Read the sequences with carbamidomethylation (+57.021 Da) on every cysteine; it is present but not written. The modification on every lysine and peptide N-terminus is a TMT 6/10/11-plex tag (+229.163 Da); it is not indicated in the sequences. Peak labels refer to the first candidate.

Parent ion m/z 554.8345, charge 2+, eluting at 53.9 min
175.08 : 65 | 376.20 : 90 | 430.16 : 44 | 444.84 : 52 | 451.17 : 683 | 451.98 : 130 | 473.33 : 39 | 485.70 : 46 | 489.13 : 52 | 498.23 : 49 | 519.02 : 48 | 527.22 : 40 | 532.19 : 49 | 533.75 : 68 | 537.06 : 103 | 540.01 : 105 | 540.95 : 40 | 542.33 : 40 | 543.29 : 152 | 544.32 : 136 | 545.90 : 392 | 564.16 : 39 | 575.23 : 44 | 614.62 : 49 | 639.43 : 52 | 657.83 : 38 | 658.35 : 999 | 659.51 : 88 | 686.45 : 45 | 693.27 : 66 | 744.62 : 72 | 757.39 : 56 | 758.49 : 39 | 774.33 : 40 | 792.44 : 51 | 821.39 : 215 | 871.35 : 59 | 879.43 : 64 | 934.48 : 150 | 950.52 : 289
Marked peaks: 175.08 is y(1) | 451.17 is y(3) | 792.44 is y(6) | 430.16 is b(2) | 543.29 is b(3) | 658.35 is b(4) | 821.39 is b(5) | 934.48 is b(6) | 774.33 is y(6)-H2O | 545.90 is prec-H2O++ | 451.98 is y(3) iso1 | 659.51 is b(4) iso1
Top candidate: SLLDYIR
Estimated confidence: 0.99
Chemical formula: C48[13C]4H86N11[15N]O14; Theoretical neutral mass: 1107.6491 Da; Mass error: +4.8 ppm; Explained intensity: 62%; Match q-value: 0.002; Protein: Translation initiation factor IF-2 (infB, P0A706); Order not fixed by the main ion series: none

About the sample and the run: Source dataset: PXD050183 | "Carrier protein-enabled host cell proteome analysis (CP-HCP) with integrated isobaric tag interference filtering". Sample: Escherichia coli. Conditions of this sample: strain: DH5-alpha; material: cell lysate digest; medium: LB broth. The protease here was trypsin. The instrument was Orbitrap Fusion, and the fragmentation method was CID. Fragment masses are of low resolution, good to about 0.5 m/z.